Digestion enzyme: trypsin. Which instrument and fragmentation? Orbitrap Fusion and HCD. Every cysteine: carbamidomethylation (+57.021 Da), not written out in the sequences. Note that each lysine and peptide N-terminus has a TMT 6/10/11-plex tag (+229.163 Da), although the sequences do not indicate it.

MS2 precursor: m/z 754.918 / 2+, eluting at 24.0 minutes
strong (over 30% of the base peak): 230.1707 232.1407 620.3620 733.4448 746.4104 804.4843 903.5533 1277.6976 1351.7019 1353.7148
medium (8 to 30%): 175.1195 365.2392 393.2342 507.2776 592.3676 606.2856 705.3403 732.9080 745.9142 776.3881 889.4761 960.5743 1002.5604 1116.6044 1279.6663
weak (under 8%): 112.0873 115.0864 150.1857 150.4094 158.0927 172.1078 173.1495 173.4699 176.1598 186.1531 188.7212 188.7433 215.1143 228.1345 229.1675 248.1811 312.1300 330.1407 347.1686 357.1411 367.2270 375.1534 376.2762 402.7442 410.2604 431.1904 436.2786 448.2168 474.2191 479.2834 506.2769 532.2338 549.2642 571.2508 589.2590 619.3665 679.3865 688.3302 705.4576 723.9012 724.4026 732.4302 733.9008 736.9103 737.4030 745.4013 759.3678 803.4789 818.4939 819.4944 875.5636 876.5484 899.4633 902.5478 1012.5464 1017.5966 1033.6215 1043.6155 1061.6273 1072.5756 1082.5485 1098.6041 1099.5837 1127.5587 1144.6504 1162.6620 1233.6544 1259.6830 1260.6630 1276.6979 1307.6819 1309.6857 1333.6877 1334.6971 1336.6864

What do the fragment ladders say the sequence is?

At charge 2+, a precursor m/z of 754.918 gives a neutral mass of 1507.821 Da.

y series from the C-terminal end, starting value H2O + H+ (19.018):
y1 175.1195: +156.1017 = R
y2 232.1407: +57.0212 = G
y3 347.1686: +115.0279 = D
y4 448.2168: +101.0482 = T
y5 549.2642: +101.0474 = T
y6 606.2856: +57.0214 = G
y8 776.3881: +170.1025 = a gap (could be A + V, or G + L/I, in either order)
y9 889.4761: +113.0880 = L/I
y10 1002.5604: +113.0843 = L/I
y11 1116.6044: +114.0440 = N
Step from the last y ion to MH+: 392.22 = Y with the terminal +229.16

b ions: N-terminus first, starting mass one proton (1.007):
b1 393.2342: +392.2269 = Y with the terminal +229.16
b2 507.2776: +114.0434 = N
b3 620.3620: +113.0844 = L/I
b4 733.4448: +113.0828 = L/I
b5 804.4843: +71.0395 = A
b6 903.5533: +99.0690 = V
b7 960.5743: +57.0210 = G
b8 1061.6273: +101.0530 = T
b9 1162.6620: +101.0347 = T
b10 1277.6976: +115.0356 = D
What remains between the final b ion and the whole peptide (MH+, less water)? 213.12 = a gap (could be G + R, or N + V, in either order)

The peptide in the match is YNLLAVGTTDGR, at 1507.820 Da by calculation. The masses do not tell L from I, so that choice is not read from the ladders.

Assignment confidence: very strong
What each peak is: 175.1195 -> y1; 232.1407 -> y2; 347.1686 -> y3; 448.2168 -> y4; 549.2642 -> y5; 606.2856 -> y6; 776.3881 -> y8; 889.4761 -> y9; 1002.5604 -> y10; 1116.6044 -> y11; 393.2342 -> b1; 507.2776 -> b2; 620.3620 -> b3; 733.4448 -> b4; 804.4843 -> b5; 903.5533 -> b6; 960.5743 -> b7; 1061.6273 -> b8; 1162.6620 -> b9; 1277.6976 -> b10; 158.0927 -> y1-17; 215.1143 -> y2-17; 330.1407 -> y3-17; 431.1904 -> y4-17; 532.2338 -> y5-17; 589.2590 -> y6-17; 688.3302 -> y7-17; 759.3678 -> y8-17; 1099.5837 -> y11-17; 1043.6155 -> b8-18; 1144.6504 -> b9-18; 1259.6830 -> b10-18; 1260.6630 -> b10-17; 365.2392 -> a1; 479.2834 -> a2; 592.3676 -> a3; 875.5636 -> a6; 1033.6215 -> a8; 745.9142 -> prec-18^2+; 746.4104 -> prec-17^2+; 228.1345 -> internal NL; 375.1534 -> internal GTTD; 112.0873 -> imm(R-17); 230.1707 -> intact tag